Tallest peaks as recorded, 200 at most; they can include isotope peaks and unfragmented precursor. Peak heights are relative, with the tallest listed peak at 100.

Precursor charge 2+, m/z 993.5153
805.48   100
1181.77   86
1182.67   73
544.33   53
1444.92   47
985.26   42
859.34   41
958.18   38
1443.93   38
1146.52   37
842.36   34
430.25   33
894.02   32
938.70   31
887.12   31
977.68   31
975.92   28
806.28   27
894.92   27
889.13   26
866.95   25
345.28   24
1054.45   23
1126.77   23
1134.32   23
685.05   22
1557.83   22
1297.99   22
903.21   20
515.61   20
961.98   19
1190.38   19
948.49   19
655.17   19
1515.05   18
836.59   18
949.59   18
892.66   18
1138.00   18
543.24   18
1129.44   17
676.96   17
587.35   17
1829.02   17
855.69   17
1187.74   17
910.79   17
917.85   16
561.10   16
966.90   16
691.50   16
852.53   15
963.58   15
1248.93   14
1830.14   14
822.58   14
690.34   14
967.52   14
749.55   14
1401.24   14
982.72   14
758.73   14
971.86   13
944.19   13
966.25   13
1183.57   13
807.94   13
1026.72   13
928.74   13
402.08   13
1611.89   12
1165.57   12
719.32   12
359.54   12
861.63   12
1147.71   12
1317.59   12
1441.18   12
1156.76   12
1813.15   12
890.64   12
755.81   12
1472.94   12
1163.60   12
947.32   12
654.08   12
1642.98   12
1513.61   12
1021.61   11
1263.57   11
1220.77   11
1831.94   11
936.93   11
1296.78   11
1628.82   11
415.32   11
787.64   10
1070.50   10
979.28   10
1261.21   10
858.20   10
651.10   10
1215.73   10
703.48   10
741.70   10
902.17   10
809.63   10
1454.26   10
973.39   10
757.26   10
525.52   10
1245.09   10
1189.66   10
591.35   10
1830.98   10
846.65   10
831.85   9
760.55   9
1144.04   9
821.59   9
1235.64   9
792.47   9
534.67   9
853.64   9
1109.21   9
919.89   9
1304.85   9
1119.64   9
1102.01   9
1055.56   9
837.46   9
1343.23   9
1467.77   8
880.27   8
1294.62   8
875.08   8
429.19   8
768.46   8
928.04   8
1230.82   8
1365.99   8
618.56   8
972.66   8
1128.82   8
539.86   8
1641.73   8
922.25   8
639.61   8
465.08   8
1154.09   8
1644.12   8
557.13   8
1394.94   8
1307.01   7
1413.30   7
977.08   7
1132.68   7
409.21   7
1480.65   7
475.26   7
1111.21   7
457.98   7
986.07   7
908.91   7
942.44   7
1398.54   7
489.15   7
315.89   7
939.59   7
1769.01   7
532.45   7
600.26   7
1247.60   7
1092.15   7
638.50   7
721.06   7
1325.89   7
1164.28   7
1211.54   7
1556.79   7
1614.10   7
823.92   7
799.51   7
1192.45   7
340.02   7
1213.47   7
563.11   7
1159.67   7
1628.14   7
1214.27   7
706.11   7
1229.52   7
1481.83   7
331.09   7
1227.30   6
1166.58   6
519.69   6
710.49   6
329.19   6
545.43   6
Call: (tmt)-EAIFDC(cam)YTGILQ(deam)GLR 80%
Labelled peaks: y3 345.28, b2 430.25, b3 543.24, y5 587.35, y10²⁺ 591.35, b4 690.34, b5 805.48, y9 1021.61, y10-H2O 1163.60, y10 1181.77, y10 M+1 1182.67, b8-H2O 1211.54, b8 1229.52, y11 1296.78, y12 1443.93, y13 1556.79, b12 1641.73

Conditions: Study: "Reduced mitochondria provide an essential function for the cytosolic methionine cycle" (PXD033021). This one is from Paratrimastix pyriformis. The sample: material: cells; tmt channels: differential centrifugation subcellular fractions (LOPIT). The protease here was trypsin. Instrument = Orbitrap Fusion; fragmentation = CID. MS2 resolution: low (0.5 m/z tolerance).